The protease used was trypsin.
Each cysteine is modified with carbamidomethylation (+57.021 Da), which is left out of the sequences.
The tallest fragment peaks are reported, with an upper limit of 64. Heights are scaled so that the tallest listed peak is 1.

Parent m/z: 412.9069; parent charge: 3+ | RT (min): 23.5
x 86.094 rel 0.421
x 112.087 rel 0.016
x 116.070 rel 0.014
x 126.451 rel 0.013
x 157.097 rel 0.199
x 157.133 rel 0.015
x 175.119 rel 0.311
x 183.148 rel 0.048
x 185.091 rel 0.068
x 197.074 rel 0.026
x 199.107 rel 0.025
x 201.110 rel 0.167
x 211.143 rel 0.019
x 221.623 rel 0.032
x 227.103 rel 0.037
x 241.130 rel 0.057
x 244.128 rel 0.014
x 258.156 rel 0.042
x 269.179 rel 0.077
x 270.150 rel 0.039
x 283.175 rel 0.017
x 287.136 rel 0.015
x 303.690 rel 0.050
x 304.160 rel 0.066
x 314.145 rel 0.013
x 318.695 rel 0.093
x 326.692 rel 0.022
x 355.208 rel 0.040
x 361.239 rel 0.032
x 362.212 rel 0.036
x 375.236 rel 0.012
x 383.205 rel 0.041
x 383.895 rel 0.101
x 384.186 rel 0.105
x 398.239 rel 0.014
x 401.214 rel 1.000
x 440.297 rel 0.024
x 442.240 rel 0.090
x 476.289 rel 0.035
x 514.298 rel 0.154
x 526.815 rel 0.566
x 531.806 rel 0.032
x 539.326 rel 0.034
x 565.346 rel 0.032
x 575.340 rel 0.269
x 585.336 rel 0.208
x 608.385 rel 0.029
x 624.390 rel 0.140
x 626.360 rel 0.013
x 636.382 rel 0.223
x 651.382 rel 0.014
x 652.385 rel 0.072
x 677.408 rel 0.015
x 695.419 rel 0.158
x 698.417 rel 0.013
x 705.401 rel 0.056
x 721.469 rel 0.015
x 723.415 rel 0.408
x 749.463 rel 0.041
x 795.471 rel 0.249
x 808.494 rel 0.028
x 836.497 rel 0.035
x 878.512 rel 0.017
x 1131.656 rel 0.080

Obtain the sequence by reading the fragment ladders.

A neutral mass of 1235.699 Da follows from the precursor at m/z 412.9069 with charge 3+.

The y-ion series, read from the C-terminus, with a start of 19.018 (water plus a proton):
y1 175.119: +156.101 = R
y2 304.160: +129.041 = E
y3 401.214: +97.054 = P
y4 514.298: +113.084 = L/I
y5 585.336: +71.038 = A
y6 698.417: +113.081 = L/I
y7 795.471: +97.054 = P
MH+ exceeds the last y ion by 441.24, corresponding to unidentified residues

b series, reading in from the N-terminus, initial value a proton (1.007):
b2 185.091: +184.084 = tentatively P + S, order unknown
b4 442.240: +257.149 = tentatively E + K, or R + T, order unknown
b ion 723.415: +281.175 = unidentified residues
b ion 836.497: +113.082 = L/I
Interval from the last b ion to the full peptide (MH+ less H2O): 382.20 = unidentified residues

That gives (184.084 Da)(257.149 Da)PLALPER; these steps do not settle the rest. L = Leu or Ile.

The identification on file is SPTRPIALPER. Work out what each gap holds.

184.084 Da is SP, whose residues add up to 184.085.
257.149 Da is TR, whose residues add up to 257.149.
Total: 1235.699 Da calculated, 1235.699 Da from the precursor.

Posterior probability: 0.99
Peak identities: immonium R-17 112.087; a2 157.097; y1 175.119; internal PI-28 183.148; b2 185.091; internal PT 199.107; y3(2+) 201.110; internal PI 211.143; b4(2+) 221.623; internal PE 227.103; internal TR 258.156; b5(2+) 270.150; y2-17 287.136; y2 304.160; b6(2+) 326.692; internal PTR 355.208; b7(2+) 362.212; y3-18 383.205; y10(3+) 383.895; y3-17 384.186; y7(2+) 398.239; y3 401.214; b4 442.240; y8(2+) 476.289; y4 514.298; y9(2+) 526.815; b10(2+) 531.806; internal PTRPI 565.346; y10(2+) 575.340; y5 585.336; internal PTRPIA 636.382; a7 695.419; y6 698.417; b7-18 705.401; b7 723.415; y7 795.471; b8 836.497; y10-18 1131.656